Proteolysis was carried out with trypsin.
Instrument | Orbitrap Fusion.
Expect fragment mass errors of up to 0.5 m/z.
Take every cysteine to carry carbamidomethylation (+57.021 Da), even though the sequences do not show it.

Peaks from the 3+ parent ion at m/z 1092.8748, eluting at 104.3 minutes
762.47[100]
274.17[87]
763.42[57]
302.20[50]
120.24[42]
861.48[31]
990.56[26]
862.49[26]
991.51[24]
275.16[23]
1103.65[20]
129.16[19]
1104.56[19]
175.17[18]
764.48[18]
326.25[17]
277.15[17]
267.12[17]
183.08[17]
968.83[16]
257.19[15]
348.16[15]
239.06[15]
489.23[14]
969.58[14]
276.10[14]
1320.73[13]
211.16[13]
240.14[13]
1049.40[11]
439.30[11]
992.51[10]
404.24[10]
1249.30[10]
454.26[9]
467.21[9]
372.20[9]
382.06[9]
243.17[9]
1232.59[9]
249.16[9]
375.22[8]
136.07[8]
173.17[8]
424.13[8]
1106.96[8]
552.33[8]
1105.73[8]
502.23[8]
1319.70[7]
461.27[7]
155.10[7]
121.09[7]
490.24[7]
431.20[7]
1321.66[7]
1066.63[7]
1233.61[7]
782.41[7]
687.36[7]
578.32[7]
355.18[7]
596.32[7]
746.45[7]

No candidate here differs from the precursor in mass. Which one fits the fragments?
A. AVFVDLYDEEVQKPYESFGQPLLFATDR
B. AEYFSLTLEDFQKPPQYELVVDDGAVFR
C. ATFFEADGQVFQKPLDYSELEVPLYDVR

C
Tally of matched b and y ions: 2 for A, 7 for B and 18 for C.

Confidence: confident
Peak identities: 120.24 imm. F, 136.07 imm. Y, 155.10 b2-18, 173.17 b2, 175.17 y1, 257.19 y2-17, 274.17 y2, 302.20 b3-18, 372.20 y3-17, 431.20 y7^2, 439.30 a4, 467.21 b4, 552.33 y4, 578.32 b5-18, 596.32 b5, 762.47 y6, 763.42 y6+i, 782.41 b7, 861.48 y7, 968.83 y16^2, 990.56 y8, 1049.40 b10-17, 1066.63 b10, 1103.65 y9, 1232.59 y10, 1233.61 y10+i, 1249.30 b22-18^2, 1319.70 y11